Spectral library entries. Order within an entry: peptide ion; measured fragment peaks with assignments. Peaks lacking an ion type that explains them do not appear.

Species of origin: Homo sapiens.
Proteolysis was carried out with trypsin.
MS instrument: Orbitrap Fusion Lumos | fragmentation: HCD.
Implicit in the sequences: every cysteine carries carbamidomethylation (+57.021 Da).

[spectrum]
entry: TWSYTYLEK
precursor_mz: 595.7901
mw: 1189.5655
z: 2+
| Peak m/z | INTENSITY | Ion |
| ----- | ----- | ----- |
| 129.102 | 699 | y1-H2O |
| 130.086 | 234 | y1-NH3 |
| 136.076 | 869 | immonium Y |
| 147.113 | 537 | y1 |
| 159.092 | 272 | immonium W |
| 258.146 | 168 | y2-H2O |
| 260.139 | 999 | a2 |
| 276.156 | 174 | y2 |
| 288.134 | 322 | b2 |
| 334.140 | 240 | internal SYT-H2O |
| 352.151 | 253 | internal SYT |
| 389.240 | 224 | y3 |
| 552.304 | 176 | y4 |
| 653.354 | 204 | y5 |
| 903.446 | 568 | y7 |
Confidence in the match: 99%

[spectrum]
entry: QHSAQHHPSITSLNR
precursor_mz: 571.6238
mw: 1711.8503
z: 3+
| Peak m/z | INTENSITY | Ion |
| ----- | ----- | ----- |
| 110.071 | 999 | immonium H |
| 112.088 | 31 | immonium R-NH3 |
| 157.097 | 36 | internal PS-CO |
| 171.076 | 32 | internal TS-H2O |
| 175.119 | 116 | y1 |
| 185.093 | 88 | internal PS |
| 189.088 | 80 | internal TS |
| 235.119 | 58 | internal HP |
| 247.132 | 29 | internal HH-CO |
| 248.113 | 101 | b2-H2O |
| 249.098 | 220 | b2-NH3 |
| 266.125 | 53 | b2 |
| 275.127 | 35 | internal HH |
| 336.132 | 47 | b3-NH3 |
| 405.180 | 32 | b7-NH3^2 |
| 407.169 | 35 | b4-NH3 |
| 424.196 | 75 | b4 |
| 444.251 | 57 | y8^2 |
| 489.279 | 38 | y4 |
| 503.776 | 35 | y9-H2O^2 |
| 512.781 | 27 | y9^2 |
| 534.246 | 83 | b5-H2O |
| 535.231 | 88 | b5-NH3 |
| 565.951 | 46 | parent-NH3^3 |
| 590.324 | 158 | y5 |
| 671.301 | 143 | b6-H2O |
| 672.291 | 114 | b6-NH3 |
| 680.860 | 30 | y12^2 |
| 703.413 | 131 | y6 |
| 724.377 | 77 | y13^2 |
| 790.443 | 220 | y7 |
| 869.490 | 57 | y8-H2O |
| 870.475 | 69 | y8-NH3 |
| 887.495 | 845 | y8 |
| 1024.553 | 69 | y9 |
Confidence in the match: 99%